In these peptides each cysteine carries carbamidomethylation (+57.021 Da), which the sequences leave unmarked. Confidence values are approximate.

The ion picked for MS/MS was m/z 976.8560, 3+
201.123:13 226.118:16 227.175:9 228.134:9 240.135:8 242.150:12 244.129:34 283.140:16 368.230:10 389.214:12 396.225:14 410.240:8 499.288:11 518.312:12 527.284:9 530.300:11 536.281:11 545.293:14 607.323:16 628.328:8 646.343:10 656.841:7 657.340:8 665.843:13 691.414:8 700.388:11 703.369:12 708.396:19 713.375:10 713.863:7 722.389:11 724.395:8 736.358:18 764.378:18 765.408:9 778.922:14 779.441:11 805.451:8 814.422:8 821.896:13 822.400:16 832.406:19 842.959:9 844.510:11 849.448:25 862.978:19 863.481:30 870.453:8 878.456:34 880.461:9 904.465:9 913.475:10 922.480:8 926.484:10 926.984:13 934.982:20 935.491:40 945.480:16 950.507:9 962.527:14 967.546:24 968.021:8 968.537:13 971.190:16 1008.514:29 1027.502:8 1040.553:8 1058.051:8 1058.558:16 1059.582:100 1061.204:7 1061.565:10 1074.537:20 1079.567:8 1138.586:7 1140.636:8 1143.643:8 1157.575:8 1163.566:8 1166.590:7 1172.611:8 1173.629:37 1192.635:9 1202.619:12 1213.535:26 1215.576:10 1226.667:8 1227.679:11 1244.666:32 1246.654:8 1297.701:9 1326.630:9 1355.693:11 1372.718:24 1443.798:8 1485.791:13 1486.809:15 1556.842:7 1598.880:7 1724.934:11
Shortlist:
#1 KDTSITGELEKQLLQANPILEAFGNAK	high, 99%
Calculated mass: 2927.5604 Da
Protein's organism: Homo sapiens
Precursor neutral mass: 2927.546 Da
Order taken from the database: K1-D2, T3-I5, G24-K27
Annotated peaks:
mz,ion
389.214,y4
536.281,y5 +F
607.323,y6 +A
736.358,y7 +E
849.448,y8 +L
962.527,y9 +I
1059.582,y10 +P
530.300,y10^2
1173.629,y11 +N
1244.666,y12 +A
1372.718,y13 +Q
1485.791,y14 +L
1598.880,y15 +L
1192.635,y22^2
244.129,b2 +KD
545.293,b5 +TSI
646.343,b6 +T
703.369,b7 +G
832.406,b8 +E
945.480,b9 +L
1074.537,b10 +E
1202.619,b11 +K
665.843,b12^2 +Q
722.389,b13^2 +L
1556.842,b14 +L
778.922,b14^2
842.959,b15^2 +Q
935.491,b17^2 +AN
1040.553,b19^2 +PI
201.123,y2-NH3
1226.667,y12-H2O
1355.693,y13-NH3
226.118,b2-H2O
527.284,b5-H2O
628.328,b6-H2O
656.841,b12-H2O^2
657.340,b12-NH3^2
713.375,b13-H2O^2
713.863,b13-NH3^2
926.484,b17-H2O^2
926.984,b17-NH3^2
971.190,parent-NH3^3
227.175,internal LL
242.150,internal QL
283.140,internal ANP
396.225,internal ANPI
499.288,internal LEKQ
1227.679,y12-H2O+i

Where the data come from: Sample: Homo sapiens. Sample conditions: material: lung tissue; clinical group: lung adenocarcinoma tumor; method: nanoLC-MS/MS, Q Exactive Plus, data-dependent, label-free. Protein digestion was performed with trypsin. Fragmentation method: HCD.